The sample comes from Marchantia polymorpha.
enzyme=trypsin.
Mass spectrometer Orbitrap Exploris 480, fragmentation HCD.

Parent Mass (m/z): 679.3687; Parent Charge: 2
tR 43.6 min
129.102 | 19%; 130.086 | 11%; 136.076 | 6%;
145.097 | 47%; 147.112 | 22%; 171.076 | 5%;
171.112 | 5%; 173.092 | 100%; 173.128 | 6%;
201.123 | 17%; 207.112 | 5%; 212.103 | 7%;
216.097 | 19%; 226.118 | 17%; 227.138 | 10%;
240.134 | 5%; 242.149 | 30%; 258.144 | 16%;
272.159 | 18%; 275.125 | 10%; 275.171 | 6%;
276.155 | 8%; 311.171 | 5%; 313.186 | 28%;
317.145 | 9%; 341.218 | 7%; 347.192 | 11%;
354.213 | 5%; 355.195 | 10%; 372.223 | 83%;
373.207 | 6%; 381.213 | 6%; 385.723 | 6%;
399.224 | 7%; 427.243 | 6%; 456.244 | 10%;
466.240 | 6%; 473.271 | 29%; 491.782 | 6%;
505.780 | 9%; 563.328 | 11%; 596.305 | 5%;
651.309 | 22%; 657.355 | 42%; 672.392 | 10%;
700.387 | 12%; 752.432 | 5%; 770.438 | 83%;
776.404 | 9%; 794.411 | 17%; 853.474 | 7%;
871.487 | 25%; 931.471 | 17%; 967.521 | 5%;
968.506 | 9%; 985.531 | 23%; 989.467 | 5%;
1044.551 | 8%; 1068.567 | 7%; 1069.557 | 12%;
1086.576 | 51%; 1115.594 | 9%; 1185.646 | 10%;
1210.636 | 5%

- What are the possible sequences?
  TAVTNTPSITPQK (almost certain)

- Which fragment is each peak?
  y1-18 at 129.102, y1-17 at 130.086, a2 at 145.097, y1 at 147.112, int(AV) at 171.112, b2 at 173.092, int(VT-28) at 173.128, int(VT) at 201.123, int(TN) at 216.097, int(PQ) at 226.118, y2-17 at 258.144, b3 at 272.159, y2 at 275.171, int(TNT) at 317.145, y3-18 at 354.213, b4-18 at 355.195, y3 at 372.223, b4 at 373.207, y7^2 at 385.723, int(TPSI) at 399.224, y8-18^2 at 427.243, y4-17 at 456.244, y4 at 473.271, y7-18 at 752.432, y7 at 770.438, y8-18 at 853.474, y8 at 871.487, y9-18 at 967.521, b10-18 at 968.506, y9 at 985.531, y10-18 at 1068.567, y10-17 at 1069.557, y10 at 1086.576, y11 at 1185.646

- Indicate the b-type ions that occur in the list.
  b2, b3 and b4.

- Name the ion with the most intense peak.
  What appears at m/z 173.092 is b2, namely the first 2 residues (TA), charge 1+.

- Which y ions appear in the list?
  y1, y2, y3, y4, y7, y8, y9, y10 and y11.

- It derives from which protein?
  Kinesin motor domain-containing protein (AXG93_3789s1140, A0A176WFF7), residues 121 to 133; number of other genes with the same peptide: 1.